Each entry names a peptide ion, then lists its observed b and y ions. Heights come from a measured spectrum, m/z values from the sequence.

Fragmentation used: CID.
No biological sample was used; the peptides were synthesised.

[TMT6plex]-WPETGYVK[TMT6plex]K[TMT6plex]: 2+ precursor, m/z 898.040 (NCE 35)
1379.830 : 100.0 [y8]
690.419 : 67.0 [y8++]
832.602 : 33.0 [y3]
416.250 : 30.0 [b1]
1153.734 : 16.0 [y6]
642.345 : 13.0 [b3]
733.534 : 10.0 [y2]
710.405 : 9.0 [b8++]
1052.687 : 9.0 [y5]
577.371 : 6.0 [y6++]
376.276 : 5.0 [y1]
1062.546 : 5.0 [b7]
743.393 : 4.0 [b4]
963.477 : 4.0 [b6]
1419.804 : 4.0 [b8]
995.665 : 3.0 [y4]
1282.777 : 3.0 [y7]
513.302 : 2.0 [b2]
800.414 : 2.0 [b5]
526.847 : 1.0 [y5++]

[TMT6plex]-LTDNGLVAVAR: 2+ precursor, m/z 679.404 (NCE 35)
799.478 : 100.0 [y8]
559.329 : 96.0 [b3]
1015.553 : 43.0 [y10]
343.254 : 34.0 [b1]
843.477 : 30.0 [b6]
1013.583 : 26.0 [b8]
942.546 : 17.0 [b7]
673.372 : 16.0 [b4]
1183.688 : 16.0 [b10]
914.505 : 14.0 [y9]
444.302 : 13.0 [b2]
685.436 : 13.0 [y7]
730.393 : 13.0 [b5]
1112.651 : 12.0 [b9]
345.224 : 9.0 [y3]
515.330 : 7.0 [y5]
416.262 : 6.0 [y4]
628.414 : 5.0 [y6]
400.243 : 4.0 [y8++]
246.156 : 3.0 [y2]

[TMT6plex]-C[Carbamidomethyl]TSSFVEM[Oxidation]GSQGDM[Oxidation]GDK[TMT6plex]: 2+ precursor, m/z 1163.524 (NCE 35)
1631.688 : 100.0 [b13]
376.276 : 90.0 [y1]
695.360 : 80.0 [y4]
1040.492 : 80.0 [b7]
911.449 : 50.0 [b6]
1950.772 : 50.0 [b16]
812.381 : 40.0 [b5]
867.408 : 30.0 [y6]
1139.520 : 30.0 [y9]
1286.555 : 30.0 [y10]
665.313 : 20.0 [b4]
1187.527 : 20.0 [b8]
1244.549 : 20.0 [b9]
1415.598 : 20.0 [y11]
1459.640 : 20.0 [b11]
491.249 : 10.0 [b2]
578.281 : 10.0 [b3]
995.467 : 10.0 [y7]
1082.499 : 10.0 [y8]
1514.666 : 10.0 [y12]

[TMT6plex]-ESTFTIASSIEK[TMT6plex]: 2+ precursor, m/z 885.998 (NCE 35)
863.504 : 100.0 [y6]
792.466 : 55.0 [y5]
795.409 : 52.0 [b5]
979.530 : 46.0 [b7]
1077.635 : 39.0 [y8]
976.588 : 36.0 [y7]
908.493 : 32.0 [b6]
376.276 : 31.0 [y1]
694.361 : 28.0 [b4]
705.434 : 27.0 [y4]
1412.783 : 25.0 [y11]
505.318 : 24.0 [y2]
1224.704 : 24.0 [y9]
1395.720 : 21.0 [b11]
547.292 : 18.0 [b3]
1066.562 : 18.0 [b8]
359.213 : 15.0 [b1]
618.402 : 14.0 [y3]
1325.751 : 12.0 [y10]
446.245 : 10.0 [b2]
1153.594 : 6.0 [b9]
1266.678 : 4.0 [b10]

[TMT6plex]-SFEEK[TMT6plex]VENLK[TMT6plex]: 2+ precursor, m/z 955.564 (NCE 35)
1307.725 : 100.0 [b7]
603.403 : 95.0 [y3]
831.514 : 79.0 [y5]
659.411 : 76.0 [y7++]
376.276 : 75.0 [y1]
732.445 : 72.0 [y4]
1188.772 : 71.0 [y6]
1178.682 : 68.0 [b6]
1079.614 : 61.0 [b5]
711.387 : 58.0 [b8++]
593.313 : 50.0 [b3]
1534.852 : 50.0 [b9]
594.889 : 49.0 [y6++]
797.466 : 48.0 [y9++]
489.360 : 43.0 [y2]
722.356 : 40.0 [b4]
767.930 : 40.0 [b9++]
1421.768 : 40.0 [b8]
1317.814 : 39.0 [y7]
723.932 : 29.0 [y8++]
654.366 : 24.0 [b7++]
1446.857 : 21.0 [y8]
1593.925 : 21.0 [y9]
464.271 : 8.0 [b2]
540.310 : 8.0 [b5++]
589.845 : 8.0 [b6++]
317.202 : 6.0 [b1]
416.260 : 2.0 [y5++]

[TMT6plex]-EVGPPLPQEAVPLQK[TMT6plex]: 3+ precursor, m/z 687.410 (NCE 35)
714.471 : 100.0 [y4]
357.739 : 29.0 [y4++]
822.492 : 20.0 [b6]
376.276 : 13.0 [y1]
1346.752 : 13.0 [b11]
619.869 : 12.0 [y9++]
504.334 : 7.0 [y2]
359.213 : 4.0 [b1]
676.411 : 4.0 [y10++]
813.540 : 4.0 [y5]
407.273 : 3.0 [y5++]
515.303 : 3.0 [b3]
617.418 : 3.0 [y3]
458.281 : 2.0 [b2]
612.355 : 2.0 [b4]
801.974 : 2.0 [y13++]
884.577 : 2.0 [y6]
442.792 : 1.0 [y6++]
507.313 : 1.0 [y7++]
571.343 : 1.0 [y8++]
709.408 : 1.0 [b5]
851.509 : 1.0 [y14++]
919.545 : 1.0 [b7]
1247.683 : 1.0 [b10]

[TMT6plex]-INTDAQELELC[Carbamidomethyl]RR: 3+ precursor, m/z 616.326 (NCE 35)
587.803 : 100.0 [y9++]
846.461 : 57.0 [y6]
673.372 : 43.0 [b4]
836.930 : 17.0 [b12++]
744.409 : 14.0 [b5]
423.734 : 13.0 [y6++]
1001.510 : 9.0 [b7]
302.671 : 8.0 [y4++]
604.335 : 7.0 [y4]
558.345 : 5.0 [b3]
457.297 : 4.0 [b2]
752.862 : 4.0 [y12++]
872.468 : 4.0 [b6]
343.254 : 3.0 [b1]
491.251 : 3.0 [y3]
645.317 : 3.0 [y10++]
695.841 : 3.0 [y11++]
488.256 : 2.0 [y7++]
733.377 : 2.0 [y5]
1243.637 : 2.0 [b9]
175.119 : 1.0 [y1]
367.192 : 1.0 [y5++]
552.285 : 1.0 [y8++]
1114.594 : 1.0 [b8]